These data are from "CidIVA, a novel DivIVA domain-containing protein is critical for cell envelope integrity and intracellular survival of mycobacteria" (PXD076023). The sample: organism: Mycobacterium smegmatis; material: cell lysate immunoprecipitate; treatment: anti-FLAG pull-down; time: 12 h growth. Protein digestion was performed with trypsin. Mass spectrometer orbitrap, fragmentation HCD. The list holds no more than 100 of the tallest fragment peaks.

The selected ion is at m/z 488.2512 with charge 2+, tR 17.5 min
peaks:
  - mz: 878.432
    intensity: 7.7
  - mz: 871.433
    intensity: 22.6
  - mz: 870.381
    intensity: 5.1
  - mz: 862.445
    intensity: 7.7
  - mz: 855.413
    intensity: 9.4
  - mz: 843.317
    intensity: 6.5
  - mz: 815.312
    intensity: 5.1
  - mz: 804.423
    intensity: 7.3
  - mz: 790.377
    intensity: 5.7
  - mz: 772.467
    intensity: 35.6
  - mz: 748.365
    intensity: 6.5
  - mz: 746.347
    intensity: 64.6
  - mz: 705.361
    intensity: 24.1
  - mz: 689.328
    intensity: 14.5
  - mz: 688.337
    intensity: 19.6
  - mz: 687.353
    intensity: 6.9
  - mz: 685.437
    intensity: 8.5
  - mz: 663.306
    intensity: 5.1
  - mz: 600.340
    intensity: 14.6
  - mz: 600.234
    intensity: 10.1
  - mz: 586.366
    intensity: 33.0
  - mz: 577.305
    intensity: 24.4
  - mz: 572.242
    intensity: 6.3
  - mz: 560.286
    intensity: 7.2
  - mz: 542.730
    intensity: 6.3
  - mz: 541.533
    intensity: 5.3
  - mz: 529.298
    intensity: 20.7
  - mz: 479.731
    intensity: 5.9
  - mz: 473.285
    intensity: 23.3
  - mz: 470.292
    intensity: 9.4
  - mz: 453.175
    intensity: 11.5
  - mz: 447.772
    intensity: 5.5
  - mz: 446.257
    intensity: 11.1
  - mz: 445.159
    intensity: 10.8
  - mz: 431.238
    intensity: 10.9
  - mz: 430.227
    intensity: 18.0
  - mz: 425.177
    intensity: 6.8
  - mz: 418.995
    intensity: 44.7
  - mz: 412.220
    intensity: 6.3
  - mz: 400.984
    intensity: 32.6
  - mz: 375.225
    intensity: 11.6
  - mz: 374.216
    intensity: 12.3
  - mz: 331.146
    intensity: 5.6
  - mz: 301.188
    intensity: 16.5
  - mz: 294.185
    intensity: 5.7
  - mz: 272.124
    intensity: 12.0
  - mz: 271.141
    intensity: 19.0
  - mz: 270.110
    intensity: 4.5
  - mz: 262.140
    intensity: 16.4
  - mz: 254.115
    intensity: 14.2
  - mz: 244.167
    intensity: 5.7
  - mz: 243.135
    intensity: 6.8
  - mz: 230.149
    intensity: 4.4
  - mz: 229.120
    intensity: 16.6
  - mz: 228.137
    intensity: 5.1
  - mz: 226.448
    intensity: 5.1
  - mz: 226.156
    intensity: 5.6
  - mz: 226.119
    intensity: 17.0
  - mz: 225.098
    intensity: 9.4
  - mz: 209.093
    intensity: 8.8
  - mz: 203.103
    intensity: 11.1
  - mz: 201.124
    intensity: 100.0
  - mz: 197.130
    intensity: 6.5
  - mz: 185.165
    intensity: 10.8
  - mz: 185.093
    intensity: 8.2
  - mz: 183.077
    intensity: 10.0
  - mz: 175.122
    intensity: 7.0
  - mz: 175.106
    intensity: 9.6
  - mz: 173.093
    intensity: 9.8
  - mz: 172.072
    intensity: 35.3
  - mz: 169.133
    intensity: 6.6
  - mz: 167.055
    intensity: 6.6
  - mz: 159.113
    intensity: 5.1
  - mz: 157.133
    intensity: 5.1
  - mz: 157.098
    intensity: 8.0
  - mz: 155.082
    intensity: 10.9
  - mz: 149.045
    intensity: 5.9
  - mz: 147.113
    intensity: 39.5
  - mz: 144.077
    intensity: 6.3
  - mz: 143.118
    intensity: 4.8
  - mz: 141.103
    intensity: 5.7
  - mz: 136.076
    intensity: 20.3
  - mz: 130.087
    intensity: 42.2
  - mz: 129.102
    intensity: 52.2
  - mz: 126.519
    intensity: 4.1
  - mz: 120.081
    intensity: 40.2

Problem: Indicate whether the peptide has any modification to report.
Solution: No, nothing to report.

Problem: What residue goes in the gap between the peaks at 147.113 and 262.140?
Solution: For a gap of 115.027, the match is aspartate (D), with residue mass 115.027.

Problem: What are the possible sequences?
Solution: NGVQMAIDK (prob. 99%)

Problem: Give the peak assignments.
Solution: y1-H2O at 129.102, y1-NH3 at 130.087, a2 at 144.077, y1 at 147.113, b2 at 172.072, b3-NH3 at 254.115, y2 at 262.140, b3 at 271.141, internal-QMA at 331.146, y3 at 375.225, y4 at 446.257, prec-NH3 2+ at 479.731, y5 at 577.305, y6-H2O at 687.353, y6-NH3 at 688.337, y6 at 705.361, y7 at 804.423

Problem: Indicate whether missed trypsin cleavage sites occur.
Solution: Count: 0.

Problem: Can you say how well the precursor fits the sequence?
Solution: Computed m/z 488.2500, giving +2.4 ppm error.

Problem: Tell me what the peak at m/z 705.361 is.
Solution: That peak, m/z 705.361, is y6: the last 6 residues (QMAIDK), charge 1+.